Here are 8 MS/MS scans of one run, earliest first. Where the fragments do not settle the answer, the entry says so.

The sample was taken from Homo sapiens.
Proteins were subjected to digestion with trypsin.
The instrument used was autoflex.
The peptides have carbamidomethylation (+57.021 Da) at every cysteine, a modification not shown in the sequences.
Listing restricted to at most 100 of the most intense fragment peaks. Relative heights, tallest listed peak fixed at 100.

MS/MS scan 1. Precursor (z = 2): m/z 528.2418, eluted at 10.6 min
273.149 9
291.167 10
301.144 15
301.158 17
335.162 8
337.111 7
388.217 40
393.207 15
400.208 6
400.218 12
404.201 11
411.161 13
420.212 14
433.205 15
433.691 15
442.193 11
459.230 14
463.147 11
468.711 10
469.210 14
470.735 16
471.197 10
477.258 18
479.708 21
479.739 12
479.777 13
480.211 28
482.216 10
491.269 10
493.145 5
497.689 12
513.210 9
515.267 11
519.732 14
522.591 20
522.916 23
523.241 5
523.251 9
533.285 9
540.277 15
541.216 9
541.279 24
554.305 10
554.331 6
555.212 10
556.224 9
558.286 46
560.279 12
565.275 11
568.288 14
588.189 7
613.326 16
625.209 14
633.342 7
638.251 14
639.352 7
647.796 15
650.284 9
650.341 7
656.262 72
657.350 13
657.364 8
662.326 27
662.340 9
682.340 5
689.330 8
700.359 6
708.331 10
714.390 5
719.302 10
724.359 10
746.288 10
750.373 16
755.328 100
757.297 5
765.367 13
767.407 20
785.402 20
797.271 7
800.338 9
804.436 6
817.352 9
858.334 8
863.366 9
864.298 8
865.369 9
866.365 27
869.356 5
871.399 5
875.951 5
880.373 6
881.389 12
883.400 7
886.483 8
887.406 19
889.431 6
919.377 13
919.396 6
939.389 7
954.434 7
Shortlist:
#1 TAQVTS[Phospho]PSGK | 0.98
Theoretical neutral mass: 1054.4696 Da
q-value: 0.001
Measured neutral mass: 1054.469 Da
Peak assignments: {"y3 +SGK": 291.167, "y4 +P": 388.217, "y5 +S[Phospho]": 555.212, "y6 +T": 656.262, "y7 +V": 755.328, "y8 +Q": 883.400, "y8(2+)": 442.193, "y9 +A": 954.434, "b4": 400.218, "y6-98": 558.286, "y6-18": 638.251, "y7-98": 657.350, "y8-98": 785.402, "y8-18": 865.369, "y8-17": 866.365, "y8-98(2+)": 393.207, "y8-17(2+)": 433.691, "y9-18(2+)": 468.711, "y9-17(2+)": 469.210, "precursor-17(2+)": 519.732}

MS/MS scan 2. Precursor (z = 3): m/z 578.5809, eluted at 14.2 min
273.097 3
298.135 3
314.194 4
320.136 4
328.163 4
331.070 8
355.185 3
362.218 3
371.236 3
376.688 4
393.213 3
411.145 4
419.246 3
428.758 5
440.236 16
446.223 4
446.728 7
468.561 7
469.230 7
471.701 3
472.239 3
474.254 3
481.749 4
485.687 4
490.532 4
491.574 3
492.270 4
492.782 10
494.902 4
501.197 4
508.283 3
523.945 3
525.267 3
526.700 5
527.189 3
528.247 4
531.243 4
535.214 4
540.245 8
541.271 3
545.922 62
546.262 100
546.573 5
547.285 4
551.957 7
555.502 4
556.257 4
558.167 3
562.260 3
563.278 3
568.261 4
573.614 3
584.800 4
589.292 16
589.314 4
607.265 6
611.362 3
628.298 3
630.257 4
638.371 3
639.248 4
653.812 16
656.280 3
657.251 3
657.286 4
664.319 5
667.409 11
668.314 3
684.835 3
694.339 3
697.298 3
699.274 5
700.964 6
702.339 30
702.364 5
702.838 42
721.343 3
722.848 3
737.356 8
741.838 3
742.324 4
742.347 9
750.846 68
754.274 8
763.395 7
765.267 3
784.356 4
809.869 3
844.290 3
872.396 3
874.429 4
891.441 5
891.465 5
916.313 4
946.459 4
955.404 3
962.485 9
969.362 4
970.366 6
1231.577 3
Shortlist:
#1 YS[Phospho]PESQAQSVHHQR | 0.85
#2 Y[Phospho]SPESQAQSVHHQR | 0.15
Theoretical neutral mass: 1732.7319 Da
Taxon: Homo sapiens
Measured neutral mass: 1732.721 Da
Peak assignments under the best match: {"y3 +HQR": 440.236, "y6 +SVH": 763.395, "y7 +Q": 891.465, "y7(2+)": 446.223, "y8 +A": 962.485, "y8(2+)": 481.749, "y10(2+) +SQ": 589.292, "y11(2+) +E": 653.812, "y12(2+) +P": 702.339, "y12(3+)": 468.561, "b2 +YS[Phospho]": 331.070, "y7-17": 874.429, "b11-17(2+)": 639.248, "precursor-98(3+)": 545.922, "int(QAQ)": 328.163, "precursor-98(3+) isotope": 546.262, "y12(2+) isotope": 702.838}

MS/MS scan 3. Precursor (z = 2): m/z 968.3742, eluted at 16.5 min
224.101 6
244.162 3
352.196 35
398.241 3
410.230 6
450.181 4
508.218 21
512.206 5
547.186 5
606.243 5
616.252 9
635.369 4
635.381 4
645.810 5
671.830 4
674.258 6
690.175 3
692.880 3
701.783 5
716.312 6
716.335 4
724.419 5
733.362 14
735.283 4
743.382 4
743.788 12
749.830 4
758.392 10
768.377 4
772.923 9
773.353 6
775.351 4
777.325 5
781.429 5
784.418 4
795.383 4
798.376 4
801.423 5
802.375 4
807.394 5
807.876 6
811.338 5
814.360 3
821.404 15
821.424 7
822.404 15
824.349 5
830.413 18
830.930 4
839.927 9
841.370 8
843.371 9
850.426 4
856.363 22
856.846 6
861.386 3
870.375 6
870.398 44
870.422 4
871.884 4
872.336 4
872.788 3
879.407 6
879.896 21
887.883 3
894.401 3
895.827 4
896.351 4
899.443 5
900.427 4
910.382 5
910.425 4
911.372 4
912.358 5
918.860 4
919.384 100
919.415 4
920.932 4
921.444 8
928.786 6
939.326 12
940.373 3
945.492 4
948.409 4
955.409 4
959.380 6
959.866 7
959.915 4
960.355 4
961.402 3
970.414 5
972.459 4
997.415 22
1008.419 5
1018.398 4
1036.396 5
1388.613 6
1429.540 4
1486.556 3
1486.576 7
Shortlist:
#1 GS[Phospho]PKPS[Phospho]PQPS[Phospho]PKPS[Phospho]PK | 0.85
Theoretical neutral mass: 1934.7383 Da
Taxon: Homo sapiens
Measured neutral mass: 1934.734 Da
Peak assignments: {"y2 +PK": 244.162, "y4 +PS[Phospho]": 508.218, "y6 +PK": 733.362, "y8 +PS[Phospho]": 997.415, "y12": 1486.576, "y12(2+)": 743.788, "y14(2+) +PK": 856.363, "b4": 450.181, "b8": 939.326, "b9 +P": 1036.396, "y6-98": 635.381, "y6-17": 716.335, "y7-98": 802.375, "y8-98": 899.443, "y12-98": 1388.613, "y12-17(2+)": 735.283, "b3-98": 224.101, "b4-98": 352.196, "b6-98": 616.252, "b8-98": 841.370, "b9-18": 1018.398, "precursor-98(2+)": 919.384, "precursor-18(2+)": 959.380, "precursor-17(2+)": 959.866}

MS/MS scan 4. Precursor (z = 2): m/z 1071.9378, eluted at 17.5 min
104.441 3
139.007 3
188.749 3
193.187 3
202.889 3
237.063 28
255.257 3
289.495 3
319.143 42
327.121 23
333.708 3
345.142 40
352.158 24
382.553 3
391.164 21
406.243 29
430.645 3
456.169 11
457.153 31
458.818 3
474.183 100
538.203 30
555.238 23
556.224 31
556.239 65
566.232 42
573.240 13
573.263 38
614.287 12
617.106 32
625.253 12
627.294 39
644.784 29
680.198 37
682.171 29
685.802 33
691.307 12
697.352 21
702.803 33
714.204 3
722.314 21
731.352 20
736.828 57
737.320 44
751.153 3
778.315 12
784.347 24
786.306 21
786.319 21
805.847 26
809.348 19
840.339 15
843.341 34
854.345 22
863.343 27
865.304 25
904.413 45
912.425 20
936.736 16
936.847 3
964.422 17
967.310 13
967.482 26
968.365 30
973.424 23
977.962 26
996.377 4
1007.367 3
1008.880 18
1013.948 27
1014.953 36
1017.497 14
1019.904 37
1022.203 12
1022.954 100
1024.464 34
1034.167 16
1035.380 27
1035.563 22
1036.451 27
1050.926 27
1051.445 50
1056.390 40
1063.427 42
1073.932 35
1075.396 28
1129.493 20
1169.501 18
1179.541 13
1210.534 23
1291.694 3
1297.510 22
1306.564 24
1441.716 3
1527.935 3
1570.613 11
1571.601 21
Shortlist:
#1 TENEVPS[Phospho]PASSHHSSNQPAS | 0.45
Measured neutral mass: 2141.861 Da
Peak assignments: {"y9": 964.422, "y10 +S": 1051.445, "y13 +PAS": 1306.564, "y15 +PS[Phospho]": 1570.613, "b3 +TEN": 345.142, "b4 +E": 474.183, "b5 +V": 573.240, "y8-18": 809.348, "y13-18(2+)": 644.784, "y15-98(2+)": 736.828, "b3-18": 327.121, "b4-18": 456.169, "b4-17": 457.153, "b5-18": 555.238, "b5-17": 556.224, "b10-17": 1075.396, "precursor-98(2+)": 1022.954, "precursor-17(2+)": 1063.427}

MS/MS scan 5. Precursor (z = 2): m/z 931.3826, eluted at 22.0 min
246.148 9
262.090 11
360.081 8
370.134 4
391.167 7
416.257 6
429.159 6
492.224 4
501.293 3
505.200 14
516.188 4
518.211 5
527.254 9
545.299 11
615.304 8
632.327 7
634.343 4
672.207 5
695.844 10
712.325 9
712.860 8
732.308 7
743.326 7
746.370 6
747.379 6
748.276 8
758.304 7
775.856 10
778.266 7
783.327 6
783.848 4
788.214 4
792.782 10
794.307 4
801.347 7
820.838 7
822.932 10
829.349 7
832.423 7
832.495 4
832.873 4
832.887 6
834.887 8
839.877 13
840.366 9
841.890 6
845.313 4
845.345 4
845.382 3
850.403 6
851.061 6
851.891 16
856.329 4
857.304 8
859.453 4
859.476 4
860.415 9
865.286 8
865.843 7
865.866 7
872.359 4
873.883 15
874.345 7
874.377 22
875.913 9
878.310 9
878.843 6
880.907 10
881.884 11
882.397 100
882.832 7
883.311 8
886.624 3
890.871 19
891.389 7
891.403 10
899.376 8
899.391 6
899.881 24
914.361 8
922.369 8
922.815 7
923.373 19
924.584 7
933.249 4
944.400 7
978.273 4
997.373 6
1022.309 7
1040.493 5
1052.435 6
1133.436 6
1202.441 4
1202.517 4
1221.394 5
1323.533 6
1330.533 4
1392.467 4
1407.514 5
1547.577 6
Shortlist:
#1 NM[Oxidation]DKS[Phospho]DSELNSEVAAR | 0.75
#2 NM[Oxidation]DKSDS[Phospho]ELNSEVAAR | 0.15
Taxon: Homo sapiens
Measured neutral mass: 1860.751 Da
Peak assignments under the best match: {"y4": 416.257, "y5 +E": 545.299, "y6 +S": 632.327, "y7 +N": 746.370, "y8 +L": 859.453, "y13(2+)": 743.326, "y15(2+) +M[Oxidation]D": 874.345, "b4": 505.200, "b5 +S[Phospho]": 672.207, "y6-17": 615.304, "y15-17(2+)": 865.843, "b3-17": 360.081, "precursor-98(2+)": 882.397, "precursor-64(2+)": 899.376, "precursor-18(2+)": 922.369}

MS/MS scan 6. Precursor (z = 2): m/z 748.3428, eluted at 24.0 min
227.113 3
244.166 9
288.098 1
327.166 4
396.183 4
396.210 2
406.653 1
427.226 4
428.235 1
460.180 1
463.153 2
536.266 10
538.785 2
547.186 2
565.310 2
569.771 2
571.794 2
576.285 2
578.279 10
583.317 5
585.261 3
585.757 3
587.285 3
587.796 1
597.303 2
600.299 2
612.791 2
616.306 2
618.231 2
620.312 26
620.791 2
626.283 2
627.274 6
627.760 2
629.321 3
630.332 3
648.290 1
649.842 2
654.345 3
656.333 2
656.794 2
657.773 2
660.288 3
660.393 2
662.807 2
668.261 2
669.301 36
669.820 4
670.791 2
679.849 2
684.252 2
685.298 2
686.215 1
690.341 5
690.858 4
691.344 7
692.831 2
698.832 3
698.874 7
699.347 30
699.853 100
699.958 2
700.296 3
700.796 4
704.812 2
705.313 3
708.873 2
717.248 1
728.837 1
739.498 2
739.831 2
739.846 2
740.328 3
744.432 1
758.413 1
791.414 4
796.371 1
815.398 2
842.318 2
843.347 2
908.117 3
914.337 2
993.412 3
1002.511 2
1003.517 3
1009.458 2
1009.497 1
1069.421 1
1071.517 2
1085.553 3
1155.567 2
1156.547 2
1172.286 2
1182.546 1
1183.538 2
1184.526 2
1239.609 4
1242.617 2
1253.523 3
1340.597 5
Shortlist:
#1 SAPAS[Phospho]PNHAGVLSAH | 0.99
Theoretical neutral mass: 1494.6617 Da
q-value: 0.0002
Taxon: Homo sapiens
Measured neutral mass: 1494.671 Da
Peak assignments: {"y2 +AH": 227.113, "y4 +LS": 427.226, "y6 +GV": 583.317, "y7 +A": 654.345, "y8 +H": 791.414, "y8(2+)": 396.210, "y10 +PN": 1002.511, "y11(2+) +S[Phospho]": 585.261, "y13(2+) +PA": 669.301, "y14(2+) +A": 704.812, "b4": 327.166, "b8": 842.318, "b12": 1182.546, "b14 +SA": 1340.597, "b14(2+)": 670.791, "y6-18": 565.310, "y11-98": 1071.517, "y11-98(2+)": 536.266, "y12-98(2+)": 571.794, "y13-98": 1239.609, "y13-98(2+)": 620.312, "y13-18(2+)": 660.288, "b5-98": 396.183, "b13-18(2+)": 626.283, "b14-98": 1242.617, "precursor-98(2+)": 699.347, "precursor-17(2+)": 739.831, "int(PAS[Phospho]PN)": 547.186, "int(PNHAGV)": 576.285, "int(PAS[Phospho]PNH)": 684.252, "precursor-17(2+) isotope": 740.328, "y10 isotope": 1003.517}

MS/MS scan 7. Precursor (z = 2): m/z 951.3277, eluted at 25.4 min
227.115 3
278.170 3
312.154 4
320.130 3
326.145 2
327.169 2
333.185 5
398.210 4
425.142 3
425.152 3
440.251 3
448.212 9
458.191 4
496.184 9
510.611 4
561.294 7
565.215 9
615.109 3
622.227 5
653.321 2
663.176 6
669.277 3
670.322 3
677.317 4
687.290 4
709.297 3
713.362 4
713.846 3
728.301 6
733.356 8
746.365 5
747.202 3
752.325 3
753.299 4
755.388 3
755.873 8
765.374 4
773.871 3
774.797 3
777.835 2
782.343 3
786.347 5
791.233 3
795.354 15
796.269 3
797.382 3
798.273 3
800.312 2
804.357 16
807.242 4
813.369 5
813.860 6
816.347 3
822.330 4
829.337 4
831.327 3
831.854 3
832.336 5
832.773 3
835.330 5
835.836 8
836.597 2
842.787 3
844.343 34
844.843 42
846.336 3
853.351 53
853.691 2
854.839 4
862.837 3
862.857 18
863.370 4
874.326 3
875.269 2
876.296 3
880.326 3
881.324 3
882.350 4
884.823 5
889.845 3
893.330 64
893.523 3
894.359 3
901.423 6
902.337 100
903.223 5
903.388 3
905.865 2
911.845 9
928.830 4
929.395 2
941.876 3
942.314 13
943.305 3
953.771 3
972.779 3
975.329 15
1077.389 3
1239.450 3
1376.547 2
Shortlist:
#1 S[Phospho]RTAS[Phospho]GSS[Phospho]VTS[Phospho]LDGTR | 0.45
#2 SRT[Phospho]AS[Phospho]GSS[Phospho]VTS[Phospho]LDGTR | 0.15
#3 S[Phospho]RTAS[Phospho]GS[Phospho]SVTS[Phospho]LDGTR | 0.10
#4 S[Phospho]RTAS[Phospho]GSS[Phospho]VT[Phospho]SLDGTR | 0.05
Measured neutral mass: 1900.641 Da
Peak assignments under the best match: {"y3 +GTR": 333.185, "y4 +D": 448.212, "y5 +L": 561.294, "y6 +S[Phospho]": 728.301, "y7 +T": 829.337, "y11": 1239.450, "b3 +S[Phospho]RT": 425.152, "b4 +A": 496.184, "b5 +S[Phospho]": 663.176, "b7 +GS": 807.242, "y9-18": 1077.389, "b3-98": 327.169, "b4-98": 398.210, "b5-98": 565.215, "b6-98": 622.227, "b9-98": 975.329, "precursor-98(2+)": 902.337, "precursor-18(2+)": 942.314}

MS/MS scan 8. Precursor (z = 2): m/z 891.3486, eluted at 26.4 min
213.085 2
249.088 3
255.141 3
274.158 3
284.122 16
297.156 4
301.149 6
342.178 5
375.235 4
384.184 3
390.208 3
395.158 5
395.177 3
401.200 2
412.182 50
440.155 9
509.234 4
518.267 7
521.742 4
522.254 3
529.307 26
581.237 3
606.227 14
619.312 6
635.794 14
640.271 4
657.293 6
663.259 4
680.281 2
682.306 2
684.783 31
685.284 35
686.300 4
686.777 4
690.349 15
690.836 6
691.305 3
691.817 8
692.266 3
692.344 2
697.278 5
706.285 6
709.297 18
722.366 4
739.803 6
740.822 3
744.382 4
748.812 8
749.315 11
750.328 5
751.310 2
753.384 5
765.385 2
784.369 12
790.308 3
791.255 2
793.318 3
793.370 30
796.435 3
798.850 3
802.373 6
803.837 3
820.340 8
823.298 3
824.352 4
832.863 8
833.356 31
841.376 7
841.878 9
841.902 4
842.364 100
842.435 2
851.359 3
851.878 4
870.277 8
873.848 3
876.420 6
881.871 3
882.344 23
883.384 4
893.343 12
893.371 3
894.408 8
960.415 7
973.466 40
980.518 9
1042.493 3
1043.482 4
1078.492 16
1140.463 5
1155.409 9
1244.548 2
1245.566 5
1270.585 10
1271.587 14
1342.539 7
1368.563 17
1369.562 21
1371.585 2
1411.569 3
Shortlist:
#1 SGKS[Phospho]PS[Phospho]PSPTS[Phospho]PGSLR | 0.80
#2 SGKS[Phospho]PS[Phospho]PSPT[Phospho]SPGSLR | 0.05
Taxon: Homo sapiens
Measured neutral mass: 1780.683 Da
Peak assignments under the best match: {"y3 +SLR": 375.235, "y5 +PG": 529.307, "y8 +PTS[Phospho]": 894.408, "y10 +PS": 1078.492, "y12 +PS[Phospho]": 1342.539, "b4": 440.155, "y8-98": 796.435, "y10-98": 980.518, "y12-17(2+)": 663.259, "y13-98": 1411.569, "y13-98(2+)": 706.285, "y15-98(2+)": 798.850, "b3-18": 255.141, "b4-98": 342.178, "b6-98": 606.227, "b8-98": 790.308, "b8-18": 870.277, "b11-98": 1155.409, "precursor-98(2+)": 842.364, "precursor-18(2+)": 882.344}